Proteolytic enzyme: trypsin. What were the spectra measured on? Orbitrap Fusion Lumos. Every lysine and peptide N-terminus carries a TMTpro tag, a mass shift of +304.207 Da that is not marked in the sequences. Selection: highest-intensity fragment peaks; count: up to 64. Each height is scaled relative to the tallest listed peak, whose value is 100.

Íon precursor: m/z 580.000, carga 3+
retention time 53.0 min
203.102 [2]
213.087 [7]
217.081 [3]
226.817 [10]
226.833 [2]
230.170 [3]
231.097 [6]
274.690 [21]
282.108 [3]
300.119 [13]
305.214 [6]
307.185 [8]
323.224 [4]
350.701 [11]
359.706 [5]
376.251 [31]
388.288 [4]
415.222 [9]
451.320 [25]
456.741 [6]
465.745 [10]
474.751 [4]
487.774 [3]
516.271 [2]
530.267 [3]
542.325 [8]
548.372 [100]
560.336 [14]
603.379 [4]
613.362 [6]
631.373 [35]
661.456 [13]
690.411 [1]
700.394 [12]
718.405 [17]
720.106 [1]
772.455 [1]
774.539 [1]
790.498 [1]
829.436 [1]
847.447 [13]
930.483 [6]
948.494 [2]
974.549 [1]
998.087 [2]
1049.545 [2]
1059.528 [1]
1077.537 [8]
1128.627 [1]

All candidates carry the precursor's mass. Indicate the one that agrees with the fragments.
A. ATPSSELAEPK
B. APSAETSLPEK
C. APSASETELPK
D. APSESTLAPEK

The answer is C. Matched b and y ions per candidate: 4 for A, 6 for B, 12 for C and 3 for D.

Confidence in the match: 99%
Interpreted peaks:
internal ET-28 203.102
internal ET-18 213.087
internal SE 217.081
internal ET 231.097
y2^2+ 274.690
intact tag 305.214
b1 376.251
y1 451.320
b3-18 542.325
y2 548.372
b3 560.336
a4 603.379
b4-18 613.362
b4 631.373
y3 661.456
a5 690.411
b5-18 700.394
b5 718.405
y4 790.498
b6-18 829.436
b6 847.447
b7-18 930.483
b7 948.494
a8 1049.545
b8-18 1059.528
b8 1077.537